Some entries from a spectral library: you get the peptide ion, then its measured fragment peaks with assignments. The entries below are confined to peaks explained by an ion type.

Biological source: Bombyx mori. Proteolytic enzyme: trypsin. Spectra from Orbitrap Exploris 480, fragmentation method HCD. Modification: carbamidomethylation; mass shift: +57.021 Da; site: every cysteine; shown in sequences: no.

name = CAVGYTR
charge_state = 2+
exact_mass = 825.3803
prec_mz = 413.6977
MZ	Rel. Int.	Ion
595.321	100	y5
496.252	95	y4
204.080	95	a2
232.075	50	b2
133.043	39	a1
666.359	33	y6
175.119	29	y1
136.076	15	immonium Y
259.141	13	y2-NH3
331.144	10	b3
439.231	9	y3
276.167	7	y2
158.093	6	y1-NH3
404.691	6	prec-H2O++
479.225	6	y4-NH3
143.118	5	AV-CO internal
214.065	5	b2-H2O
112.087	5	immonium R-NH3
405.185	5	prec-NH3++
578.294	5	y5-NH3
422.204	4	y3-NH3
303.148	3	a3
193.097	3	GY-CO internal
221.093	3	GY internal
171.113	3	AV internal
265.120	3	YT internal
Confidence: very strong

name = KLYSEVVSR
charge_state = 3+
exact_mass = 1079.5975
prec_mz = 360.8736
MZ	Rel. Int.	Ion
175.119	100	y1
262.152	39	y2
136.076	22	immonium Y
158.093	16	y1-NH3
460.292	16	y4
245.124	15	y2-NH3
621.326	15	b5
474.273	10	b4-H2O
603.316	7	b5-H2O
492.285	6	b4
593.330	5	a5
405.252	5	b3
Confidence: very strong